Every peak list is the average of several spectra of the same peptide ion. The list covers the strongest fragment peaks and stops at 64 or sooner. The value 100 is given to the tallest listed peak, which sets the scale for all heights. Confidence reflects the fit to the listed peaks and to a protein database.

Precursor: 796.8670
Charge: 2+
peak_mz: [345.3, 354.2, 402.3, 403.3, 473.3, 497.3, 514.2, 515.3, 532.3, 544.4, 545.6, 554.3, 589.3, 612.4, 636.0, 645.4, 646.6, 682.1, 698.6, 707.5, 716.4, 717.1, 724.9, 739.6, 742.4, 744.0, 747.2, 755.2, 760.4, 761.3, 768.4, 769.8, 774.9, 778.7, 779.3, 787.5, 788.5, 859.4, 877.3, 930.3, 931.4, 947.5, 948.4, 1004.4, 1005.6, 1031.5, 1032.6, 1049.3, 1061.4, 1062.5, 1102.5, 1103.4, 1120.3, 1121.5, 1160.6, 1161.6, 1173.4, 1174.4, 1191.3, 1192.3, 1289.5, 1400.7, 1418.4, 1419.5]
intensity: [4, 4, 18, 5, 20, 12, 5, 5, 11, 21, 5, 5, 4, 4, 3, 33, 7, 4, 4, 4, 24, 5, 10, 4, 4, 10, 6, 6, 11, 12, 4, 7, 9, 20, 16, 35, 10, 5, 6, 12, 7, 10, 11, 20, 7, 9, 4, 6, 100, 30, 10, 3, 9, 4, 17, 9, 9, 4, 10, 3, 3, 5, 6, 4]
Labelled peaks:
- y(3), 345.3
- y(4), 402.3
- y(4)+i, 403.3
- y(5), 473.3
- b(5)-H2O, 514.2
- b(5)-NH3, 515.3
- b(5), 532.3
- y(6), 544.4
- y(6)+i, 545.6
- b(6), 589.3
- y(7), 645.4
- y(7)+i, 646.6
- y(8), 716.4
- y(15)^2, 724.9
- y(16)^2, 768.4
- y(9), 787.5
- y(9)+i, 788.5
- b(9)-H2O, 859.4
- b(9), 877.3
- b(10)-H2O, 930.3
- y(10), 947.5
- b(10), 948.4
- y(11), 1004.4
- y(11)+i, 1005.6
- b(11)-H2O, 1031.5
- b(11)-H2O+i, 1032.6
- b(11), 1049.3
- y(12), 1061.4
- y(12)+i, 1062.5
- b(12)-H2O, 1102.5
- y(13), 1160.6
- y(13)+i, 1161.6
- b(16)-H2O, 1400.7
Suggested sequence: GSC[+57.0215]QVGGC[+57.0215]AATAAGGLR [99%]
Modifications: carbamidomethylation on C3 and carbamidomethylation on C8
Elemental formula: C61H105N23O23S2
Explained intensity: 70%
Backbone bonds with an ion: 13 of 16
Protein match: Putative D-lactate dehydrogenase C713.03, mitochondrial (SPBC713.03, Q9C1X2)
Position in protein: 193-209

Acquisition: The biological source of the sample is Schizosaccharomyces pombe. Ions fragmented via CID. The fragment scans are low resolution (about ±0.5 m/z).